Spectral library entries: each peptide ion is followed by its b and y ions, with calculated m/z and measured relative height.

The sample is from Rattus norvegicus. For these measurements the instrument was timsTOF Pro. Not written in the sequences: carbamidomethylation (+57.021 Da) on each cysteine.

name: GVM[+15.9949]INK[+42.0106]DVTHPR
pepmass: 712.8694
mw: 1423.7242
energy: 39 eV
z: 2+
mz_array: [272.172, 304.133, 409.231, 510.278, 531.260, 609.347, 701.365, 724.374, 816.392, 894.479, 915.460, 1008.522, 1016.508, 1121.606, 1153.567, 1268.642]
intensity_array: [34, 27, 34, 49, 51, 41, 23, 100, 41, 31, 8, 49, 15, 37, 12, 28]
annotation: ["y2", "b3", "y3", "y4", "b5", "y5", "b6", "y6", "b7", "y7", "b8", "y8", "b9", "y9", "b10", "y10"]

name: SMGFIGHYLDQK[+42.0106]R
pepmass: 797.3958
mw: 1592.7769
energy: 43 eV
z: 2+
mz_array: [276.101, 345.224, 423.170, 473.283, 536.254, 588.310, 593.275, 701.394, 730.334, 864.457, 893.397, 1001.516, 1006.482, 1058.538, 1121.508, 1171.622, 1318.690, 1375.712]
intensity_array: [53, 20, 84, 55, 19, 36, 29, 52, 33, 100, 7, 37, 37, 40, 10, 9, 7, 33]
annotation: ["b3", "y2", "b4", "y3", "b5", "y4", "b6", "y5", "b7", "y6", "b8", "y7", "b9", "y8", "b10", "y9", "y10", "y11"]

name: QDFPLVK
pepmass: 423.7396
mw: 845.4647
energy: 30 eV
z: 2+
mz_array: [246.181, 359.265, 391.161, 456.318, 603.386, 718.413]
intensity_array: [40, 14, 100, 81, 56, 52]
annotation: ["y2", "y3", "b3", "y4", "y5", "y6"]

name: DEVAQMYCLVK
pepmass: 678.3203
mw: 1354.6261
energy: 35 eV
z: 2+
mz_array: [245.077, 344.145, 415.182, 519.296, 674.281, 813.400, 941.458, 1012.495, 1111.564]
intensity_array: [83, 100, 70, 47, 59, 49, 30, 64, 23]
annotation: ["b2", "b3", "b4", "y4", "b6", "y6", "y7", "y8", "y9"]

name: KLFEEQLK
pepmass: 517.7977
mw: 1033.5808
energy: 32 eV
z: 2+
mz_array: [242.186, 260.197, 517.298, 518.297, 646.341, 647.340, 775.398, 793.409, 888.483, 906.493]
intensity_array: [53, 9, 93, 100, 26, 78, 79, 63, 35, 36]
annotation: ["b2", "y2", "y4", "b4", "y5", "b5", "b6", "y6", "b7", "y7"]

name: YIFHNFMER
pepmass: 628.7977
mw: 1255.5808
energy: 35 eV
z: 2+
mz_array: [277.155, 435.202, 561.282, 582.270, 675.325, 696.313, 833.372, 980.441, 1082.476, 1093.525]
intensity_array: [17, 100, 35, 66, 48, 55, 96, 45, 31, 34]
annotation: ["b2", "y3", "b4", "y4", "b5", "y5", "y6", "y7", "b8", "y8"]

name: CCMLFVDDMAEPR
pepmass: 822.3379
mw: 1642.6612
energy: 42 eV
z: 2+
mz_array: [321.069, 452.109, 472.251, 565.193, 718.319, 833.346, 932.414, 1079.483, 1192.567, 1323.607]
intensity_array: [48, 49, 45, 100, 52, 69, 10, 70, 40, 56]
annotation: ["b2", "b3", "y4", "b4", "y6", "y7", "y8", "y9", "y10", "y11"]

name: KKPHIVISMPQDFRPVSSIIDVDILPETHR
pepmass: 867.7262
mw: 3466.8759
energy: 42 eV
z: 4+
mz_array: [376.706, 566.339, 597.809, 604.393, 639.321, 752.405, 865.489, 980.516, 1024.559, 1034.618, 1079.584, 1081.101, 1194.611, 1195.157, 1302.204, 1307.695, 1374.756]
intensity_array: [53, 55, 66, 22, 100, 89, 32, 37, 66, 22, 38, 52, 40, 38, 48, 17, 8]
annotation: ["y6^2+", "b10^2+", "y10^2+", "b5", "y5", "y6", "y7", "y8", "b18^2+", "b9", "y9", "b19^2+", "y10", "b21^2+", "b23^2+", "y11", "b12"]

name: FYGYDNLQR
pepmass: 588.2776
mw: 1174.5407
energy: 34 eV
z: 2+
mz_array: [368.160, 530.305, 645.331, 760.294, 808.395, 865.416, 1028.480]
intensity_array: [29, 45, 29, 14, 23, 100, 33]
annotation: ["b3", "y4", "y5", "b6", "y6", "y7", "y8"]

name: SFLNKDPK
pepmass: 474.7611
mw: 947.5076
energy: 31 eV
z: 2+
mz_array: [235.108, 244.166, 462.235, 590.330, 601.330, 705.357, 714.414, 861.483]
intensity_array: [99, 87, 75, 34, 61, 88, 100, 41]
annotation: ["b2", "y2", "b4", "b5", "y5", "b6", "y6", "y7"]

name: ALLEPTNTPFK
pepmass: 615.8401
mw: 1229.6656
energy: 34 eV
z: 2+
mz_array: [298.213, 391.234, 492.282, 606.325, 707.372, 804.425, 933.468, 1046.552]
intensity_array: [85, 31, 58, 31, 41, 100, 88, 24]
annotation: ["b3", "y3", "y4", "y5", "y6", "y7", "y8", "y9"]

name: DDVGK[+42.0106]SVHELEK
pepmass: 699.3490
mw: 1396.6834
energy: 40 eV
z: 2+
mz_array: [231.061, 276.155, 330.130, 387.151, 518.282, 557.257, 644.289, 655.341, 743.357, 754.409, 841.441, 880.416, 1009.458, 1011.547, 1068.568, 1122.543, 1167.637, 1251.585]
intensity_array: [43, 40, 47, 11, 76, 25, 39, 34, 41, 75, 86, 40, 24, 23, 100, 11, 24, 16]
annotation: ["b2", "y2", "b3", "b4", "y4", "b5", "b6", "y5", "b7", "y6", "y7", "b8", "b9", "y8", "y9", "b10", "y10", "b11"]

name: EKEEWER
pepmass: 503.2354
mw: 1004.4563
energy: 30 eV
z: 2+
mz_array: [258.145, 304.162, 387.187, 490.241, 516.230, 619.283, 702.309, 748.326, 831.352, 876.421]
intensity_array: [6, 16, 4, 32, 20, 23, 7, 100, 5, 12]
annotation: ["b2", "y2", "b3", "y3", "b4", "y4", "b5", "y5", "b6", "y6"]